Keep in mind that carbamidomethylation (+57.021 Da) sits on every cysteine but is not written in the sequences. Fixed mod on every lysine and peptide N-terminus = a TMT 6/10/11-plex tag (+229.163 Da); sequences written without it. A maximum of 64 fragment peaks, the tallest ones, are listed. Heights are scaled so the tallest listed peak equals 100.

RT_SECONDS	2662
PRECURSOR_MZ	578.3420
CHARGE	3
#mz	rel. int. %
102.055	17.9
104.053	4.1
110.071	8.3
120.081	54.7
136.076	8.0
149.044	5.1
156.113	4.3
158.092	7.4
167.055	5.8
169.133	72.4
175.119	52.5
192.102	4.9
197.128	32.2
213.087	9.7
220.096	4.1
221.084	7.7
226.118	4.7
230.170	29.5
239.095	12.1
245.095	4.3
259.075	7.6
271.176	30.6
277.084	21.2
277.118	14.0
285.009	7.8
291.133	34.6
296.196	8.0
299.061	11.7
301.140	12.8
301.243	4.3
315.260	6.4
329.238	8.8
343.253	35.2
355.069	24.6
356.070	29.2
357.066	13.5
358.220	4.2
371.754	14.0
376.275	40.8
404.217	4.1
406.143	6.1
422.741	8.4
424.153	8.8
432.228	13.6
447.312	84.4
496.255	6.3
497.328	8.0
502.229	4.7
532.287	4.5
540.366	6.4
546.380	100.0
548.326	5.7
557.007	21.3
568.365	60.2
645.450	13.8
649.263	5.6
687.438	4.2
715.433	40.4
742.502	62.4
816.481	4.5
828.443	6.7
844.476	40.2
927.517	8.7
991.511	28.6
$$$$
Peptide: LPGAFEM[+15.9949]PVVAK
Confidence: 99%
Modified residues: oxidation on M7
Formula: C75[13C]8H135N15[15N]2O20S
Theoretical neutral mass: 1731.9999 Da
Protein's organism: Oceanidesulfovibrio marinus
Residues the ladder does not order: P2-G3
Annotated peaks: y1 (376.275) | y2 (447.312) | y3 (546.380) | y4 (645.450) | y5 (742.502) | y5 2+ (371.754) | b1 (343.253) | b3 (497.328) | b4 (568.365) | b5 (715.433) | b6 (844.476) | b7 (991.511) | b7-CH4SO (927.517) | a1 (315.260) | a4 (540.366) | a5 (687.438) | a6 (816.481) | prec-CH4SO 3+ (557.007) | int PV-CO (169.133) | int PV (197.128) | int PGA (226.118) | int M[+15.9949]P (245.095) | int EM[+15.9949]-H2O (259.075) | int EM[+15.9949] (277.084) | int FE (277.118) | int PVV (296.196) | int FEM[+15.9949]-H2O (406.143) | int FEM[+15.9949] (424.153) | int PGAFE (502.229) | int PGAFEM[+15.9949] (649.263) | imm(E) (102.055) | imm(M) (104.053) | imm(F) (120.081) | whole tag (230.170)

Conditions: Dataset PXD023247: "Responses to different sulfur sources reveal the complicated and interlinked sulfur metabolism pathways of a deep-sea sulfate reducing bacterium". The sample was prepared from Oceanidesulfovibrio marinus. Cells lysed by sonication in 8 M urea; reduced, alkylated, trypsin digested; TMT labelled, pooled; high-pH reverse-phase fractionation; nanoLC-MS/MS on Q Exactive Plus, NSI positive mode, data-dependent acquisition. Conditions of this sample: run type: fraction series; strain: CS1; material: cells. The protein sample was treated with trypsin for digestion. The instrument was Q Exactive Plus, and the fragmentation method was HCD.